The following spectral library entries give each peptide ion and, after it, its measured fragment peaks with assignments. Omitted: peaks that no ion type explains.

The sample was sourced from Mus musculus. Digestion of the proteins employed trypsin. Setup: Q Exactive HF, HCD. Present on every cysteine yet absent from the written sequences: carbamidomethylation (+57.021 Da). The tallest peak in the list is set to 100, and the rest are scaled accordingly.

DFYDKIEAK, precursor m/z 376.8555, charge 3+
120.081 78 F immonium
129.102 52 y1-H2O
130.086 18 y1-NH3
136.076 57 Y immonium
147.113 23 y1
200.138 3 y2-H2O
201.123 5 y2-NH3
215.138 4 int IE-CO
218.149 16 y2
235.107 100 a2
243.133 4 int IE
244.129 6 int DK
263.101 9 b2
329.181 13 y3-H2O
347.192 8 y3
352.203 4 y6++
433.732 4 y7++
460.275 11 y4
486.254 3 int DKIE
588.371 9 y5
703.399 11 y6
Confidence: 99%

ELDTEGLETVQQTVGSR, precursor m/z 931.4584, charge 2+
175.119 29 y1
187.071 7 int EG
189.086 5 int DT-CO
199.071 14 int DT-H2O
213.087 7 int TE-H2O
215.138 36 a2
217.081 19 int DT
225.123 17 b2-H2O
229.118 12 int LD
231.097 13 int TE
243.133 18 b2
262.149 6 y2
288.119 16 int TEG
300.154 7 int EGL
319.172 46 y3
328.113 7 int DTE-H2O
340.149 27 b3-H2O
346.122 6 int DTE
358.160 15 b3
401.208 5 y4-NH3
403.146 11 int DTEG
418.236 20 y4
441.195 24 b4-H2O
459.203 10 b4
519.288 20 y5
570.238 11 b5-H2O
627.263 22 b6-H2O
645.272 12 b6
647.345 25 y6
740.350 6 b7-H2O
758.373 17 y7-NH3
775.402 63 y7
874.478 32 y8
975.519 81 y9
1086.537 11 y10-H2O
1104.560 98 y10
1217.633 25 y11
1274.668 100 y12
1403.705 34 y13
1504.735 7 y14
1619.768 7 y15
Confidence: 99%

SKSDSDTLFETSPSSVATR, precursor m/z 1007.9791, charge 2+
120.080 6 F immonium
171.113 5 int VA
175.119 35 y1
198.123 12 b2-H2O
216.133 34 b2
258.142 7 int SVA
303.166 7 b3
347.203 14 y3
418.190 21 b4
602.244 5 b6-H2O
620.247 21 b6
703.281 5 b7-H2O
717.386 49 y7
721.307 5 b7
804.420 34 y8
816.373 6 b8-H2O
834.380 16 b8
905.468 54 y9
963.439 5 b9-H2O
964.470 28 y18++
981.451 16 b9
998.969 14 precursor-H2O++
1034.507 68 y10
1110.485 6 b10
1181.577 100 y11
1294.663 35 y12
1395.705 33 y13
1510.729 16 y14
1597.785 24 y15
1712.778 7 y16
1799.817 24 y17
Confidence: 99%

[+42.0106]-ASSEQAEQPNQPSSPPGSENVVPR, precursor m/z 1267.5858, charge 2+
175.119 30 y1
255.147 6 y2-NH3
258.110 6 int EQ
270.106 10 b3-H2O
272.171 90 y2
311.133 8 int EQA-H2O
329.147 19 int EQA
340.159 33 int QPN
345.142 7 int SEQ
371.238 21 y3
399.150 32 b4-H2O
417.161 22 b4
432.169 7 int SSEQ
545.220 23 b5
584.349 7 y5
611.274 7 int PNQPSS
616.253 46 b6
886.436 10 y17-H2O++
1034.516 10 y10-NH3
1051.551 100 y10
1138.582 11 y11
1322.667 95 y13
1433.698 7 y14-NH3
1661.824 79 y16
Confidence: 99%